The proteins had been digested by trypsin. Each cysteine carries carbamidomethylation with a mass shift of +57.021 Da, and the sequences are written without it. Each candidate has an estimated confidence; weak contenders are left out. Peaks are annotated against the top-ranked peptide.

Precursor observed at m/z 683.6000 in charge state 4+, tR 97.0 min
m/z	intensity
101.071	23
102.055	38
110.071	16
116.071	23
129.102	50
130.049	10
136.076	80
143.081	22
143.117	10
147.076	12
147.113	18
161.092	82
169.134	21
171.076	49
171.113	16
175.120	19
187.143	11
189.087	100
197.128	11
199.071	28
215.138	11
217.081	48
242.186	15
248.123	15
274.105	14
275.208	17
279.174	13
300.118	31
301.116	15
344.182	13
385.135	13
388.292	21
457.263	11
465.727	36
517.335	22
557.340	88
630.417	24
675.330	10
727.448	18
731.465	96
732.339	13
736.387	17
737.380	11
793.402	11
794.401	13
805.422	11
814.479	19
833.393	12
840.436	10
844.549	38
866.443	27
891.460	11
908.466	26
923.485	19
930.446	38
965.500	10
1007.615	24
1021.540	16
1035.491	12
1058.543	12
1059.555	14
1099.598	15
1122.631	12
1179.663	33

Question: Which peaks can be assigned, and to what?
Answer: {"147.113": "y1", "275.208": "y2", "388.292": "y3", "517.335": "y4", "630.417": "y5", "731.465": "y6", "844.549": "y7", "1007.615": "y8", "1122.631": "y9", "1179.663": "y10", "908.466": "y16^2", "1021.540": "y18^2", "1099.598": "y20^2", "805.422": "y22^3", "189.087": "b2", "129.102": "y1-H2O", "171.076": "b2-H2O", "300.118": "b3-H2O", "161.092": "a2", "187.143": "int IT-CO", "197.128": "int IT-H2O", "199.071": "int SE-H2O", "215.138": "int IT", "217.081": "int SE", "242.186": "int LK", "274.105": "int SEG", "301.116": "int QGD", "344.182": "int TLE", "457.263": "int ITLE", "101.071": "imm Q", "102.055": "imm E", "110.071": "imm H", "136.076": "imm Y"}

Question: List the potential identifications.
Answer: TSESEGVLLHGEGQQGDYITLELKK
Estimated confidence: 99%
Apparently also in the isolation window: APHYPGIGPVDESGIPTAIR/3 at m/z 683.02, with y1 175.120, y5 557.340, y7 727.448, b8 793.402, y8 814.479, y10 1058.543